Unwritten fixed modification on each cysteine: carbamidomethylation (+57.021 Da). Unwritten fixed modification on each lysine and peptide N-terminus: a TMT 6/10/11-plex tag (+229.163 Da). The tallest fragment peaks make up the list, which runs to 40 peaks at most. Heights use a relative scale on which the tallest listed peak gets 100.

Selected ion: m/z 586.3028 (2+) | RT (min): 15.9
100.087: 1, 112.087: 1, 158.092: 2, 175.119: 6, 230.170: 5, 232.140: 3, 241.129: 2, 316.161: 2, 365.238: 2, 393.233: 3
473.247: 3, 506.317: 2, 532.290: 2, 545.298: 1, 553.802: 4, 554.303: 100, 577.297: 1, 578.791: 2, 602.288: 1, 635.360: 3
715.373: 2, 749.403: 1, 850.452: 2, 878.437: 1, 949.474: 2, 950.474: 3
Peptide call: YLEGGTM[Oxidation]R (confidence 90%)
Precursor error: +0.4 ppm
Share of listed intensity explained: 86%
Cleavages seen: 6 of 7
Residues the ladder does not order: none
Fragment assignments: 175.12 y1; 393.23 b1; 506.32 b2; 635.36 b3; 749.40 b5; 850.45 b6; 158.09 y1-NH3; 473.25 y5-CH4SO; 602.29 y6-CH4SO; 715.37 y7-CH4SO; 365.24 a1; 554.30 parent-CH4SO++; 577.30 parent-H2O++; 112.09 imm(R-NH3); 230.17 whole tag

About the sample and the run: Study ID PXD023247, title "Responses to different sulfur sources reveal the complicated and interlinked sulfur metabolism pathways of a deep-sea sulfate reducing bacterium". Origin (species): Oceanidesulfovibrio marinus. The sample: run type: fraction series; strain: CS1; material: cells. The protease here was trypsin. The instrument was Q Exactive Plus, and the fragmentation method was HCD.